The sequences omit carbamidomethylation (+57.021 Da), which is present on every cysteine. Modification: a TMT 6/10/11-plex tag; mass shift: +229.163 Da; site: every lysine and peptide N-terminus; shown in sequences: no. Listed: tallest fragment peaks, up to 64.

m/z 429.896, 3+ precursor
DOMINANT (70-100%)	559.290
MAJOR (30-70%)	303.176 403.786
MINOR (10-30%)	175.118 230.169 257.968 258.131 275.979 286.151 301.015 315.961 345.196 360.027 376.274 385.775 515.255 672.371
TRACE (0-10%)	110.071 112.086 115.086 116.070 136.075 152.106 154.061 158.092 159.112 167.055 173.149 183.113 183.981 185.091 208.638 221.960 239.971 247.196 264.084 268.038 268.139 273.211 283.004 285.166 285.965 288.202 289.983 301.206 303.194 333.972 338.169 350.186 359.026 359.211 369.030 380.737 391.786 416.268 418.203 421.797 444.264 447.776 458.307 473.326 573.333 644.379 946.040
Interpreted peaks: y1 = 175.118 | y2 = 303.176 | y3 = 418.203 | y4 = 515.255 | y4++ = 258.131 | b1 = 345.196 | b2 = 444.264 | b3 = 559.290 | b4 = 672.371 | y1-NH3 = 158.092 | y2-H2O = 285.166 | y2-NH3 = 286.151 | a2 = 416.268 | a4 = 644.379 | imm. R-NH3 = 112.086 | cleaved tag = 230.169
Ranked matches:
1. DVDLTPDQR: 99%
Modified residues: only the fixed ones
Chemical formula: C51[13C]4H91N14[15N]O20
Monoisotopic mass: 1286.6669 Da
Share of listed intensity explained: 56%
Cleavages seen: 8 of 8
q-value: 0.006
Species: Chlamydomonas reinhardtii
Residues the ladder does not order: none

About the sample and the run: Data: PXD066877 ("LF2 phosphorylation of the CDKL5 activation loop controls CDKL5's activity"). The specimen is from Chlamydomonas reinhardtii. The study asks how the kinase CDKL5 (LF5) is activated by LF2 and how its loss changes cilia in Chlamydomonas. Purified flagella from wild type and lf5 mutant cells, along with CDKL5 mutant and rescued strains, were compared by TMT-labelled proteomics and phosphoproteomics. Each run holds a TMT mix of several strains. Conditions of this sample: method: TMT 6-plex, Q Exactive Plus. The protease used was trypsin. Acquired with HCD fragmentation.